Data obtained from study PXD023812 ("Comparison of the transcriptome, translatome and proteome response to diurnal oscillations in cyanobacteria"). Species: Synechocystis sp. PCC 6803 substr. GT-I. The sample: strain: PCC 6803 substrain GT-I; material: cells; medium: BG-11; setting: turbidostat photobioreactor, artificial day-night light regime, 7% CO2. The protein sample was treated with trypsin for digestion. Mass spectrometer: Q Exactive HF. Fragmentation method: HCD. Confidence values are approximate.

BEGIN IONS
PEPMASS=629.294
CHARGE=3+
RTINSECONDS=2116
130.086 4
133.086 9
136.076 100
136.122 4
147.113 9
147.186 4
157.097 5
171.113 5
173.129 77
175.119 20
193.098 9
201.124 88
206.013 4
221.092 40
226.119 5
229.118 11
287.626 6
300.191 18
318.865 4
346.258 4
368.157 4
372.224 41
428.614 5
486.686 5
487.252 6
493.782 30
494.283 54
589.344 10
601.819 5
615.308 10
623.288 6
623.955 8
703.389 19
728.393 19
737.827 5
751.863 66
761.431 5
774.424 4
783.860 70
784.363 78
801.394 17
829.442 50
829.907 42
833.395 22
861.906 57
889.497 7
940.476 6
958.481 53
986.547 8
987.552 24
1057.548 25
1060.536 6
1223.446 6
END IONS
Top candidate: YGVGC[+57.0215]M[+15.9949]VREDNPGFLR 90%
Mods: carbamidomethylation on C5 and oxidation on M6 | Share of listed intensity explained: 47% | Bonds covered: 7 of 15 | Species: Synechocystis sp. | Neutral mass: 1884.860 Da
Marked peaks: Imm-Y = 136.076; y1 = 175.119; a2 = 193.098; b2 = 221.092; y5 = 589.344; y10(2+) = 601.819; prec-18(3+) = 623.288; y6 = 703.389; y13-64(2+) = 751.863; y13(2+) = 783.860; y13(2+) iso1 = 784.363; y7-17 = 801.394; y15-64(2+) = 829.907; y14(2+) = 833.395; y15(2+) = 861.906